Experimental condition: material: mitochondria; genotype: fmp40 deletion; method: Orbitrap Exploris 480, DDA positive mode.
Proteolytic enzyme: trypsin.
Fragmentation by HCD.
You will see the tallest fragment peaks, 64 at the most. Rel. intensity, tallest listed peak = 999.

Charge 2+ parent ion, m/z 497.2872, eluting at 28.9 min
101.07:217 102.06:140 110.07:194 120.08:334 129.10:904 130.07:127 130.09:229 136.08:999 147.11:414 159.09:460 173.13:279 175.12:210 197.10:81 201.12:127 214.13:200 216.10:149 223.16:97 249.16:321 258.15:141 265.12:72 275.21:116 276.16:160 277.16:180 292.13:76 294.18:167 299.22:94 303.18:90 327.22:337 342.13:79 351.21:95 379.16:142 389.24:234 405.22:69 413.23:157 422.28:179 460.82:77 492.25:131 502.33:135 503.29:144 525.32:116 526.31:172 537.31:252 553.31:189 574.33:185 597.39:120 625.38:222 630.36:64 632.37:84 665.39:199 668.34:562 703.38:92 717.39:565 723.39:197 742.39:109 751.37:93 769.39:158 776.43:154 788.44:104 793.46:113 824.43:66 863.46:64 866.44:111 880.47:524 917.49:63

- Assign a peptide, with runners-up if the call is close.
  LSQYIIEK - confident

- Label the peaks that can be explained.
  136.08 imm. Y | 129.10 y1-H2O | 880.47 y7 | 147.11 y1 | 173.13 a2 | 389.24 y3 | 130.09 y1-NH3 | 101.07 imm. Q | 665.39 y5 | 276.16 y2 | 776.43 y6-NH3 | 379.16 SQY internal | 258.15 y2-H2O | 102.06 imm. E | 502.33 y4 | 492.25 b4 | 201.12 b2 | 793.46 y6 | 405.22 QYI internal | 863.46 y7-NH3
Probable co-eluting peptide: GRIPEDTWDFKK/3 at m/z 497.93, with 214.13 b2 | 275.21 y2 | 327.22 b3 | 422.28 y3 | 537.31 y4 | 553.31 b5 | 668.34 b6 | 723.39 y5 | 769.39 b7 | 824.43 y6